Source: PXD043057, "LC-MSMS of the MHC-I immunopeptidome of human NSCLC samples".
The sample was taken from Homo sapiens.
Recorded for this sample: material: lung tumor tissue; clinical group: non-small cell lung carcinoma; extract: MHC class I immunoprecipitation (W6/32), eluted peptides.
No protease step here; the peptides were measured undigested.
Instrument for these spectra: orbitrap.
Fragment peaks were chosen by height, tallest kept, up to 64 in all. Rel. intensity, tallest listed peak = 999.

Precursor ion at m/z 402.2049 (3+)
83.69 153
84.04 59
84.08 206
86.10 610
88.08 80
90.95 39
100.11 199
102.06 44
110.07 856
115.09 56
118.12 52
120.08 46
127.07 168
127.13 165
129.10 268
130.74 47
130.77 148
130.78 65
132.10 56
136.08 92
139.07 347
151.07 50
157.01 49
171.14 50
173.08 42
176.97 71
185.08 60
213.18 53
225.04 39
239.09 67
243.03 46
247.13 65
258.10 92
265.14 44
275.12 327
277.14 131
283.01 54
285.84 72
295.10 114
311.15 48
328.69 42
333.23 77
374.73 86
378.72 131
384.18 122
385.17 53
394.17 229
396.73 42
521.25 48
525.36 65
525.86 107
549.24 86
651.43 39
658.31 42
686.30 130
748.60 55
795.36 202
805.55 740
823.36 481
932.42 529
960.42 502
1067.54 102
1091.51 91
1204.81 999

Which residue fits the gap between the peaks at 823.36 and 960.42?
Gap of 137.06 observed, consistent with residue mass 137.06 for histidine (H).

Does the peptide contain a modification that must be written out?
No, there is none to report.

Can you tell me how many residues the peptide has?
The peptide is 9 residues long.

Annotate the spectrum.
132.10 is y1 +L, 328.69 is y5^2, 1067.54 is y8 +HHH, 275.12 is b2 +HH, 549.24 is b4 +HH, 686.30 is b5 +H, 823.36 is b6 +H, 960.42 is b7 +H, 394.17 is b3-H2O, 247.13 is a2, 521.25 is a4, 658.31 is a5, 795.36 is a6, 932.42 is a7, 86.10 is L/I immonium, 110.07 is H immonium

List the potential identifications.
HHHHHHHLL
Confidence: secure, 99%

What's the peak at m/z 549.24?
The ion b4 gives the peak at m/z 549.24; it corresponds to the first 4 residues (HHHH), charge 1+.

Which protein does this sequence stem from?
BMP-2-inducible protein kinase (BMP2K, Q9NSY1), residues 488 to 496.

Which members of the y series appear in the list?
y1, y5 and y8.